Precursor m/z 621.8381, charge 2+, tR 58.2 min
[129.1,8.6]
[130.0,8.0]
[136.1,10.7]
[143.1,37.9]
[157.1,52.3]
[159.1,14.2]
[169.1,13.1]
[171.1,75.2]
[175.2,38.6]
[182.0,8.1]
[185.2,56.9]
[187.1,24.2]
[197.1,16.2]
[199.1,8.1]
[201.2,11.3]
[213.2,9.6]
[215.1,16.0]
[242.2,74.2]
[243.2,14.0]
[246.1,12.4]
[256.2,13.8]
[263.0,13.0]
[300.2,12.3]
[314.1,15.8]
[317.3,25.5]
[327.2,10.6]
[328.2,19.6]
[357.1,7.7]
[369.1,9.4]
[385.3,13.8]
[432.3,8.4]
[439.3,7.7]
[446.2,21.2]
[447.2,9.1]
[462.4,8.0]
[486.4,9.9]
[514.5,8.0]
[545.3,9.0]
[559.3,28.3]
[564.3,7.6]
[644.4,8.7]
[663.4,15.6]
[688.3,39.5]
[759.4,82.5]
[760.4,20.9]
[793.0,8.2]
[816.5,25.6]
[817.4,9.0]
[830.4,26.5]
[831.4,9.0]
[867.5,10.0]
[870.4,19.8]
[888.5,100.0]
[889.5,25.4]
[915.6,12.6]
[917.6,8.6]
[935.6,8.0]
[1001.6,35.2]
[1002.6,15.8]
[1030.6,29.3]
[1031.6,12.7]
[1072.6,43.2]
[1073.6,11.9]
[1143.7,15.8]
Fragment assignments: 175.2 y1 | 246.1 y2 | 317.3 y3 | 446.2 y4 | 559.3 y5 | 688.3 y6 | 759.4 y7 | 888.5 y8 | 1001.6 y9 | 1072.6 y10 | 1143.7 y11 | 171.1 b2 | 242.2 b3 | 157.1 y1-18 | 300.2 y3-17 | 870.4 y8-18 | 143.1 a2 | 327.2 a4 | 760.4 y7+i | 889.5 y8+i | 1002.6 y9+i | 1073.6 y10+i
Leading candidate: VAALEAELEAAR [firm]
Molecular formula: C53H91N15O19 | Precursor mass error: +0.1 ppm | Explained intensity: 59% | Backbone bonds with an ion: 11 of 11 | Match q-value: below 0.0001 | Taxon: Mycolicibacterium smegmatis | Precursor neutral mass: 1241.662 Da

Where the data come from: The sample was obtained from Mycolicibacterium smegmatis. Experimental condition: material: whole cells; medium: Middlebrook 7H9; time: mid-exponential phase (OD600 0.8); genotype: wild type. Digestion of the proteins employed trypsin. Instrument of acquisition: Orbitrap Fusion. Low-resolution MS/MS; allow 0.5 m/z on fragment masses.